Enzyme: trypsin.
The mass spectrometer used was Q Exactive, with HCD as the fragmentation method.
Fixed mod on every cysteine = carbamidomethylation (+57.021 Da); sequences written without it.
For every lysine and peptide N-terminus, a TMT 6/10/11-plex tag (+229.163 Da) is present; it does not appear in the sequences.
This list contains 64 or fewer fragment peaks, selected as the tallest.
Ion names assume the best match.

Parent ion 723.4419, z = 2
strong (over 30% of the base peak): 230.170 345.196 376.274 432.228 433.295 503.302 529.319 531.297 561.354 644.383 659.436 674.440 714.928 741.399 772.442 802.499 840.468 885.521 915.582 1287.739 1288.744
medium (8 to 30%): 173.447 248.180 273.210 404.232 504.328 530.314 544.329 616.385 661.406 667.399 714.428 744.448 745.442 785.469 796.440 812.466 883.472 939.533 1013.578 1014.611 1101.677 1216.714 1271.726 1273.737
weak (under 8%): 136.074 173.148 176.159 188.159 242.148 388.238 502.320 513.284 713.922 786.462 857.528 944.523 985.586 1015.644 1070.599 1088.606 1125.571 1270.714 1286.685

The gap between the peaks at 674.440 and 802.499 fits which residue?
Measured gap 128.059 versus residue mass 128.059: a match to glutamine (Q).

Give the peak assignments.
| m/z | ion |
|---|---|
| 772.442 | b5+ |
| 230.170 | cleaved tag |
| 644.383 | b4+ |
| 531.297 | b3+ |
| 561.354 | y3+ |
| 915.582 | y6+ |
| 433.295 | y2+ |
| 714.928 | p-NH3++ |
| 674.440 | y4+ |
| 432.228 | b2+ |
| 802.499 | y5+ |
| 376.274 | y1+ |
| 885.521 | b6+ |
| 345.196 | b1+ |
| 503.302 | a3+ |
| 1101.677 | y8+ |
| 1013.578 | b7+ |
| 714.428 | p-H2O++ |
| 785.469 | y5-NH3+ |
| 404.232 | a2+ |
| 544.329 | y3-NH3+ |
| 744.448 | a5+ |
| 616.385 | a4+ |
| 985.586 | a7+ |
| 1070.599 | b8+ |
| 242.148 | int. LQ |
| 513.284 | b3-H2O+ |
| 857.528 | a6+ |

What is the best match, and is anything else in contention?
1) DSVLQIQGK (high, 99%)

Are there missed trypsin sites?
None were missed.

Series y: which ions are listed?
y1, y2, y3, y4, y5, y6 and y8.

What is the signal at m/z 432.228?
The peak at m/z 432.228 is assigned to b2+, which represents the first 2 residues (DS), charge 1+.